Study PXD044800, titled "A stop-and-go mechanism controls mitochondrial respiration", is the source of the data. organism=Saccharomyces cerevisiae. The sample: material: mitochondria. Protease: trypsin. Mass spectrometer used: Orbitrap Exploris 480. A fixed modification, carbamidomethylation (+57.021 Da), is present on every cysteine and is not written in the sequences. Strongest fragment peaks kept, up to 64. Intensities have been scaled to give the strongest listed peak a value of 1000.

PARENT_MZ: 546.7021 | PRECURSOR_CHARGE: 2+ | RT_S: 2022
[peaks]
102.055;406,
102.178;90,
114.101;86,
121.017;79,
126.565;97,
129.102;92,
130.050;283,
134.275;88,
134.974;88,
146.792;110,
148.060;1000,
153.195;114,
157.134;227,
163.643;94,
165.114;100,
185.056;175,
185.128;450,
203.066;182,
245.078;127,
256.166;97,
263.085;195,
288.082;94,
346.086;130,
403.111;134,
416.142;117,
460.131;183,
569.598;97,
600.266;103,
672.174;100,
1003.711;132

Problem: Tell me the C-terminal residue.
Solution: Glutamate [E].

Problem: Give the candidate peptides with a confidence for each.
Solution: IAAGDGDDDDE [99%]

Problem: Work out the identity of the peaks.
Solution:
148.060: y1
263.085: y2
185.128: b2
256.166: b3
600.266: b7
130.050: y1-H2O
245.078: y2-H2O
157.134: a2
288.082: internal DGD
346.086: internal DDD
403.111: internal DGDD
102.055: immonium E

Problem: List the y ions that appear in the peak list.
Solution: y1 and y2.

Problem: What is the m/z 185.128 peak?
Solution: At m/z 185.128 the ion is b2, which denotes the first 2 residues (IA), charge 1+.

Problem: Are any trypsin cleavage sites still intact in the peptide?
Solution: Zero missed sites.